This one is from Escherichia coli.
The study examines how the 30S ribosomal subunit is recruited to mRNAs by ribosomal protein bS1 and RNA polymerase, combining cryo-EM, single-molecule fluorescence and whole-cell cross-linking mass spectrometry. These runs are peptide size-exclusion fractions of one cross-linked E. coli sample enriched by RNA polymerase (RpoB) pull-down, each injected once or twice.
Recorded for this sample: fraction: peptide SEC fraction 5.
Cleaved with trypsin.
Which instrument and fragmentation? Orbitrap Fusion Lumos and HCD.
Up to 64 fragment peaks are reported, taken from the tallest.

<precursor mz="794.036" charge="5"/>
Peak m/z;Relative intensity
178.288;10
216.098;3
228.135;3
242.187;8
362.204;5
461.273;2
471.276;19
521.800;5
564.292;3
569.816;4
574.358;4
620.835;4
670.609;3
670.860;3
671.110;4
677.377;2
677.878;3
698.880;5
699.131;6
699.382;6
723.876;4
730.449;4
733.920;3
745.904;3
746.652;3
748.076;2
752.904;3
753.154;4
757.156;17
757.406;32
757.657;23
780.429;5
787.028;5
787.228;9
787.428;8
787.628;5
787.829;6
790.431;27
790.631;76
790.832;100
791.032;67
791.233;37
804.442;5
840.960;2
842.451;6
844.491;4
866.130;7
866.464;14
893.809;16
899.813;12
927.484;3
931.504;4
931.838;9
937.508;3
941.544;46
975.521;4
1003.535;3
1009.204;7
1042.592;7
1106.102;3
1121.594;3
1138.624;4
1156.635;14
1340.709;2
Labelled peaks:
* 216.098 = int ASG
* 362.204 = y4
* 461.273 = y5
* 471.276 = y10^2
* 521.800 = y11^2
* 564.292 = b9^2
* 569.816 = y12-18^2
* 574.358 = y6
* 620.835 = b10^2
* 677.377 = b11^2
* 677.878 = b11^2 13C
* 730.449 = y8
* 733.920 = b12^2
* 780.429 = b20^3
* 790.431 = prec-18^5
* 790.631 = prec-17^5
* 790.832 = prec-17^5 13C
* 791.032 = prec-17^5 13C2
* 791.233 = prec-17^5 13C3
* 842.451 = b22^3
* 844.491 = y9
* 866.130 = b23^3
* 866.464 = b23^3 13C
* 899.813 = b24^3
* 937.508 = y19^2
* 941.544 = y10
* 975.521 = b26^3
* 1009.204 = b27^3
* 1042.592 = y11
* 1138.624 = y33^3
* 1156.635 = y12
* 1340.709 = b24-17^2
Top candidate: WQTHLINPHIILSKEPQGFVADATINTPNGVLVASGK
Match probability: 99%
Other candidates: nothing close
PTMs: none; Theoretical neutral mass: 3965.1163 Da; Intensity explained: 70%; Bonds covered: 18 of 36